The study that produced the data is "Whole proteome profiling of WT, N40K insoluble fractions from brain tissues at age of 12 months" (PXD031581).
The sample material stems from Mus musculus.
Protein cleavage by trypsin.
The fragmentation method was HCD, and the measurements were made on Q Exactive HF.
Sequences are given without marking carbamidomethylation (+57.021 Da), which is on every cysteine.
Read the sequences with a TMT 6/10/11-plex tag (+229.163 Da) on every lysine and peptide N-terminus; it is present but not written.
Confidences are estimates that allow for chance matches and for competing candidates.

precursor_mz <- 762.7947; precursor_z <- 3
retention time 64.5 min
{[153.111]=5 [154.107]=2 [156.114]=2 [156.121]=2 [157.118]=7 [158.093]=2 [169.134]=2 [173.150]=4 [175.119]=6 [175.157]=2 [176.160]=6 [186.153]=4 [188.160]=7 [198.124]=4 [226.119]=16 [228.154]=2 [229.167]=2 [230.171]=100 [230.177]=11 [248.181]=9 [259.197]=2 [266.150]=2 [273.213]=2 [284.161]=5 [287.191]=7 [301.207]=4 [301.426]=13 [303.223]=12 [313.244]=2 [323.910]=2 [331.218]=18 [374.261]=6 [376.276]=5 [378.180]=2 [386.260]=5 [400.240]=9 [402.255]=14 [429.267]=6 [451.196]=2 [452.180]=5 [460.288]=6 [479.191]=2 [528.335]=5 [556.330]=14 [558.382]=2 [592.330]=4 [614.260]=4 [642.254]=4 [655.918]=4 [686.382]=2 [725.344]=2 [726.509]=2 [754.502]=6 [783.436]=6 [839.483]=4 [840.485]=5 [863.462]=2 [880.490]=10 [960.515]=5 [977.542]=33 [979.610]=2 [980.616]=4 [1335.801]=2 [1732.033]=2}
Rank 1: TPQPVSIKPPPPEVVSR [99%]
Mods: only the fixed ones
Calculated mass: 2285.3513 Da
Precursor error: +4.8 ppm
Species: Mus musculus
Neutral mass: 2285.362 Da
Residues the ladder does not order: P2-Q3, P4-S6, I7-K8, P12-E13, V14-S16
Fragment annotation:
mz,ion
158.093,y1-NH3
175.119,y1
230.171,tag ion
266.150,internal PVS-H2O
284.161,internal PVS
303.223,a1
331.218,b1
460.288,y4
528.335,a3
556.330,b3
558.382,internal SIK
686.382,y6
754.502,internal PVSIK
783.436,y7
839.483,b6
863.462,y8-NH3
880.490,y8
960.515,y9-NH3
977.542,y9